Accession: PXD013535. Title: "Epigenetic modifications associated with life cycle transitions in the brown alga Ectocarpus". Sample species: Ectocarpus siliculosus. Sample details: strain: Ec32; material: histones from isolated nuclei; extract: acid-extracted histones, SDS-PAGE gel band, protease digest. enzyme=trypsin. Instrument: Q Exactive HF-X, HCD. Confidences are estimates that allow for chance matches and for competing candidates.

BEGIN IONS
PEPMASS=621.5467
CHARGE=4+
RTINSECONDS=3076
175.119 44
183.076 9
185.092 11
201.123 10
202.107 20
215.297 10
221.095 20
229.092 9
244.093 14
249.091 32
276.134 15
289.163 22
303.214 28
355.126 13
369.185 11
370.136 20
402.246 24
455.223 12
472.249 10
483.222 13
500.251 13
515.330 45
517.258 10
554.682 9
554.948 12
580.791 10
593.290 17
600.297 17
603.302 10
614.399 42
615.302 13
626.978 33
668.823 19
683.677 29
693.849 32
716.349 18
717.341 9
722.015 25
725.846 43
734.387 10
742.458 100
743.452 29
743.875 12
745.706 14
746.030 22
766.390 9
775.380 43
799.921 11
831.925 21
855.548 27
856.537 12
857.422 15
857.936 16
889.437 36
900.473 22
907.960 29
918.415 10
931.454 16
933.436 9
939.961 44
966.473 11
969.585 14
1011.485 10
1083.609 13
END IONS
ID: M[+15.9949]TADGLTDLVNHTTM[+15.9949]FRDEKR (secure, 99%)
PTMs: oxidation on M1 and oxidation on M15; Formula: C102H167N31O37S2; Calculated mass: 2482.1581 Da; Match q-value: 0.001; Taxon: Ectocarpus siliculosus
Peak annotations:
175.12: y(1)
185.09: b(2)-CH4SO
221.10: a(2)
244.09: internal ADG
249.09: b(2)
303.21: y(2)
517.26: y(12)+++
554.95: y(13)+++
593.29: y(14)+++
600.30: y(9)++
626.98: y(15)+++
668.82: y(10)++
683.68: y(17)+++
693.85: y(11)-CH4SO++
717.34: y(11)-NH3++
722.02: y(18)+++
725.85: y(11)++
745.71: y(19)+++
775.38: y(12)++
799.92: y(13)-CH4SO++
831.93: y(13)++
889.44: y(14)++
907.96: y(15)-CH4SO++
931.45: y(15)-NH3++
939.96: y(15)++
Probably co-isolated: ASGGNIQVLINR/2 at m/z 621.35, with y(2) 289.16, y(3) 402.25, b(6) 500.25, y(4) 515.33, y(5) 614.40, y(6) 742.46, y(8) 969.59